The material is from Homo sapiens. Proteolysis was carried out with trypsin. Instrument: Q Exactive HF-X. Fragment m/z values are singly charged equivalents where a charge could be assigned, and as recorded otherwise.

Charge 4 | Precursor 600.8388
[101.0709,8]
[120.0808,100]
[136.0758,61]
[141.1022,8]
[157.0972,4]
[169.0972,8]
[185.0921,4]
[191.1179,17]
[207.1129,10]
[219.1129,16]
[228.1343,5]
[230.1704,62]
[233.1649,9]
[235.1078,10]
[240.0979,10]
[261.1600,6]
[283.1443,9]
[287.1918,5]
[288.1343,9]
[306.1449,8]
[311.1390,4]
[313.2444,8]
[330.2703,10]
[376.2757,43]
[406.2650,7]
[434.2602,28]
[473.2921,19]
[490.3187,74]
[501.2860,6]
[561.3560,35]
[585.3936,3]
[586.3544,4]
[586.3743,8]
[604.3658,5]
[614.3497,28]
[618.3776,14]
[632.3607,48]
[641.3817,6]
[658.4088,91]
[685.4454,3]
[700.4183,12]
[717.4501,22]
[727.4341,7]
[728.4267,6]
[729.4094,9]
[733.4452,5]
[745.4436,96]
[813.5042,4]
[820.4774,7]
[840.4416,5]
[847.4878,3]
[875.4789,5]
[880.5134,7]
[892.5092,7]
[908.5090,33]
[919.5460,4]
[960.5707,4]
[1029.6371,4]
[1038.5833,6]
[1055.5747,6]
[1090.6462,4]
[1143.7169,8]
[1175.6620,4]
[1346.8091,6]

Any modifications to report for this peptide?
Yes, it has a TMT 6/10/11-plex tag on K7 and a TMT 6/10/11-plex tag on K16.

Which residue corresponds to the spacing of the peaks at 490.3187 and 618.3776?
The gap is 128.0589, which matches glutamine (Q), residue mass 128.0586.

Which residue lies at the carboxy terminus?
Lysine [K].

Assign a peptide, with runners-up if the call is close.
FASFIDK(tmt)VQFLEQQNK(tmt)
Match confidence: 99%

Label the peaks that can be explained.
  376.2757 y1
  490.3187 y2
  618.3776 y3
  875.4789 y5
  219.1129 b2
  306.1449 b3
  1038.5833 b7
  473.2921 y2-NH3
  728.4267 y4-H2O
  729.4094 y4-NH3
  288.1343 b3-H2O
  191.1179 a2
  585.3936 internal K(tmt)VQ
  586.3743 internal IDK(tmt)
  685.4454 internal IDK(tmt)V
  700.4183 internal DK(tmt)VQ
  733.4452 internal FIDK(tmt)
  101.0709 immonium Q
  120.0808 immonium F
  230.1704 intact tag

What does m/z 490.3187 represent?
m/z: 490.3187 | Ion: y2 | Description: the last 2 residues (NK), charge 1+

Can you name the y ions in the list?
y1, y2, y3 and y5.